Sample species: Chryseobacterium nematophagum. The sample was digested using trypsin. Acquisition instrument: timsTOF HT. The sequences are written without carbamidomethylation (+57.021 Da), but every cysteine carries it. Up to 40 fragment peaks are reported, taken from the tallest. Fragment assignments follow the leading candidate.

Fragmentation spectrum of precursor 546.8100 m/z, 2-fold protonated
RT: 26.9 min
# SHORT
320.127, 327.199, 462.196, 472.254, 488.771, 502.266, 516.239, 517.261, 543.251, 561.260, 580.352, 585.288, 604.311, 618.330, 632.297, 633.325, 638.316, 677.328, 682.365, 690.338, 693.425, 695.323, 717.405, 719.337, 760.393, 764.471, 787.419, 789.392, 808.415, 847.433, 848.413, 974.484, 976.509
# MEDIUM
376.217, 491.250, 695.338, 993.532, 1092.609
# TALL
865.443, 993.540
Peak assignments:
376.217	y4
491.250	y5
638.316	y6
695.338	y7
808.415	y8
865.443	y9
993.540	y10
717.405	b7
677.328	y7-H2O
847.433	y9-H2O
848.413	y9-NH3
976.509	y10-NH3
1092.609	precursor
320.127	GFD internal
First choice: VKGLGFDAASK
P(correct): 99%
Molecular formula: C49H81N13O15; Theoretical neutral mass: 1091.5975 Da; Precursor error: +7.3 ppm; Bond coverage: 7 of 10; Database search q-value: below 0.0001; Protein: T9SS C-terminal target domain-containing protein (D1632_13320, A0A3M7L755); Protein positions: 851-861